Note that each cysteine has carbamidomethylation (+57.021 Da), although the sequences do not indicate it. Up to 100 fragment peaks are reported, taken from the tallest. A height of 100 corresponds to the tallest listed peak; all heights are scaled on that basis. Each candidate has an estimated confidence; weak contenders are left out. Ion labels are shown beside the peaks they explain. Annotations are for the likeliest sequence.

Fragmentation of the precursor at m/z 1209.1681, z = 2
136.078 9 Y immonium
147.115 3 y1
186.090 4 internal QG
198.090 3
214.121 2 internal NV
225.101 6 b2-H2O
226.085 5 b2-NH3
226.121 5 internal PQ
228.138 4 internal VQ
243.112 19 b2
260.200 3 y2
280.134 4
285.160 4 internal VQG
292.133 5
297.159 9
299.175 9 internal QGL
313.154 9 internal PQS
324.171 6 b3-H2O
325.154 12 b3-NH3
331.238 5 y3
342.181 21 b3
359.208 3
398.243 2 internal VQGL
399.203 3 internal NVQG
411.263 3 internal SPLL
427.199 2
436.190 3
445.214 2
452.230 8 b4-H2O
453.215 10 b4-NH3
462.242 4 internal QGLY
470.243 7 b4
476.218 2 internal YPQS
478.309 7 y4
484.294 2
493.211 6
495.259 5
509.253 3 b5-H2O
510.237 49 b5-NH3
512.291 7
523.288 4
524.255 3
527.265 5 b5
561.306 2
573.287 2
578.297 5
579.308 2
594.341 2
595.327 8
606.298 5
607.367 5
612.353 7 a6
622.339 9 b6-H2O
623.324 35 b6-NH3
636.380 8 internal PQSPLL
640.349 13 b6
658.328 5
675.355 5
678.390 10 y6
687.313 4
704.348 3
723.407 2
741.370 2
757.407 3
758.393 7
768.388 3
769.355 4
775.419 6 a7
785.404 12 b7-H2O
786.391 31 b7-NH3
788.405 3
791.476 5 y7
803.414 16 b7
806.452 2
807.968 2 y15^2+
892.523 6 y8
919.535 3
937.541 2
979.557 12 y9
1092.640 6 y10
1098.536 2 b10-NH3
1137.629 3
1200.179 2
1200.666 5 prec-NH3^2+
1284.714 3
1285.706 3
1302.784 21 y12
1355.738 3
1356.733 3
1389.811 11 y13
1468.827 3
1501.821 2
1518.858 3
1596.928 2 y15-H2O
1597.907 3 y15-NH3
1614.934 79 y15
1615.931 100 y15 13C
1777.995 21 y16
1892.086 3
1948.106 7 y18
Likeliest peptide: QNVQGLYPQSPLLSTIAEFALK
Chance of being right: 99%
Elemental formula: C111H177N27O33; Precursor mass error: +8.9 ppm; Bond coverage: 17 of 21; Residues the ladder does not order: Q1-N2, P8-Q9, P11-L12, A17-E18

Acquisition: Source organism: Homo sapiens. Protease: trypsin. Note that fragmentation was by HCD.